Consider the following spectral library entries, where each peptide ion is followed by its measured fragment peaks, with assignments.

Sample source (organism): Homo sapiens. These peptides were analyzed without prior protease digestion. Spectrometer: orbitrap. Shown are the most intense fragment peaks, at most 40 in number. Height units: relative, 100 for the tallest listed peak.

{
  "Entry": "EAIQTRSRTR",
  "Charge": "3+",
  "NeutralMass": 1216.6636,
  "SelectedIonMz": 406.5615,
  "peak_list": [[86.096, 8, "imm. L/I"], [101.071, 1, "imm. Q"], [102.056, 3, "a1"], [110.072, 1], [129.102, 2], [155.082, 2], [173.093, 3, "a2"], [175.120, 2, "y1"], [183.077, 1, "b2-H2O"], [201.087, 2, "b2"], [431.746, 1], [435.238, 2], [435.731, 4], [479.282, 1], [522.799, 1], [586.368, 2], [759.423, 8, "y6-NH3"], [776.451, 1, "y6"], [843.463, 2], [852.447, 1], [887.481, 16, "y7-NH3"], [904.507, 6, "y7"], [973.565, 1], [975.564, 1], [1000.568, 10, "y8-NH3"], [1017.591, 12, "y8"], [1027.592, 1], [1071.606, 4, "y9-NH3"], [1088.630, 16, "y9"], [1155.640, 4], [1181.655, 3], [1182.638, 3], [1199.660, 100], [1217.670, 45, "parent"]]
}
Chance of being right: 99%

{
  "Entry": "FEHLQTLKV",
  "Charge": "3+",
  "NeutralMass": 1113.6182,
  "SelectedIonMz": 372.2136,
  "peak_list": [[84.045, 8, "imm. E-H2O"], [84.082, 21, "imm. K-NH3"], [86.097, 28, "imm. L/I"], [101.072, 3, "imm. Q"], [103.040, 11], [110.072, 13, "imm. H"], [118.087, 7, "y1"], [120.081, 100, "imm. F"], [129.103, 65], [133.086, 3], [147.065, 4], [147.113, 3], [175.087, 8], [181.109, 7], [205.108, 5], [221.104, 4], [242.187, 4, "LK internal"], [246.182, 14, "y2"], [249.098, 11, "EH-H2O internal"], [249.125, 3, "a2"], [267.109, 10, "EH internal"], [285.010, 4], [286.010, 11], [355.070, 4], [356.072, 20], [362.181, 3, "EHL-H2O internal"], [380.195, 4, "EHL internal"], [396.169, 3, "b3-H2O"], [414.178, 16, "b3"], [419.761, 3, "y7++"], [460.313, 4, "y4"], [544.288, 7], [571.343, 4, "y5-NH3"], [573.279, 4], [591.286, 5], [701.456, 3, "y6"], [704.374, 3], [823.469, 10], [949.548, 10, "y8-H2O"], [997.547, 14, "b8"]]
}
Chance of being right: 99%

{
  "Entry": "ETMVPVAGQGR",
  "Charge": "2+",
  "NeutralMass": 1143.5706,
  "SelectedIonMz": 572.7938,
  "peak_list": [[86.097, 3], [104.053, 9, "imm. M"], [120.081, 1], [129.103, 2], [136.062, 2], [169.134, 3, "VP-CO internal"], [173.129, 2], [175.120, 2, "y1"], [185.093, 1], [187.109, 2], [195.077, 1], [197.128, 2, "VP internal"], [201.124, 2], [203.102, 1, "a2"], [203.122, 2], [213.087, 12, "b2-H2O"], [231.098, 5, "b2"], [233.096, 1, "TM internal"], [300.102, 1], [316.133, 2], [326.117, 4], [344.127, 22, "b3-H2O"], [362.138, 10, "b3"], [415.202, 2], [417.221, 2, "y4"], [433.213, 1, "a4"], [461.209, 1, "b4"], [488.257, 8, "y5"], [587.328, 2, "y6"], [667.355, 3, "y7-NH3"], [684.378, 100, "y7"], [783.447, 5, "y8"], [914.489, 4, "y9"], [930.538, 3], [945.475, 1], [1045.562, 9]]
}
Chance of being right: 99%